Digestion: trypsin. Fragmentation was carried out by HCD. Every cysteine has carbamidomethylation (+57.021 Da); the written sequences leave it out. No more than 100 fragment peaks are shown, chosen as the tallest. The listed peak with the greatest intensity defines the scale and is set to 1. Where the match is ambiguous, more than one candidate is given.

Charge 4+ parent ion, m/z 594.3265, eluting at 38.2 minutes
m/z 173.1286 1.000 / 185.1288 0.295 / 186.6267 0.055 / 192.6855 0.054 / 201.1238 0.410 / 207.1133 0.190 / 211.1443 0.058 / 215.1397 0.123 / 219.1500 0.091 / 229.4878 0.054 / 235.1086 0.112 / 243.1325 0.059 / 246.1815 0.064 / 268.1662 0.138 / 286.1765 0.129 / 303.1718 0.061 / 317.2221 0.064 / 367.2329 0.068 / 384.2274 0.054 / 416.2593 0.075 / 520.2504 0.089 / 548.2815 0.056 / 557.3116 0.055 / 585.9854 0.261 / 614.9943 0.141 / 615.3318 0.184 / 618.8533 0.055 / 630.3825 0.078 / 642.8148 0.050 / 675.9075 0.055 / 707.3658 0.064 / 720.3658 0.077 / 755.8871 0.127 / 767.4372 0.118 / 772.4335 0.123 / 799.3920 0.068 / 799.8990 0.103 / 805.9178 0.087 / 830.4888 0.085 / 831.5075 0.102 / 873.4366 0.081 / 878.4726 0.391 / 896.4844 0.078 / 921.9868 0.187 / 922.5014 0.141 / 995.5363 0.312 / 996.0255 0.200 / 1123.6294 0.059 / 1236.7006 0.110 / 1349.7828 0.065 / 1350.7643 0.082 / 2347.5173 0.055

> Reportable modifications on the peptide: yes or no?
Modifications to report: none.

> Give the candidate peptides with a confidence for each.
#1 AITVFSPDGHLLQVEHALEAVK [99%]

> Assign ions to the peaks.
246.18 = y2, 317.22 = y3, 630.38 = y6, 767.44 = y7, 384.23 = y7^2+, 896.48 = y8, 1236.70 = y11, 618.85 = y11^2+, 1349.78 = y12, 772.43 = y14^2+, 878.47 = y16^2+, 585.99 = y16^3+, 921.99 = y17^2+, 614.99 = y17^3+, 185.13 = b2, 286.18 = b3, 268.17 = b3-H2O, 367.23 = b4-H2O, 173.13 = int(TV-CO), 201.12 = int(TV), 207.11 = int(FS-CO), 215.14 = int(IT), 235.11 = int(FS), 243.13 = int(LE), 520.25 = int(PDGHL), 615.33 = y17^3+ M+1

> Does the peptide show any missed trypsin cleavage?
Count: 0.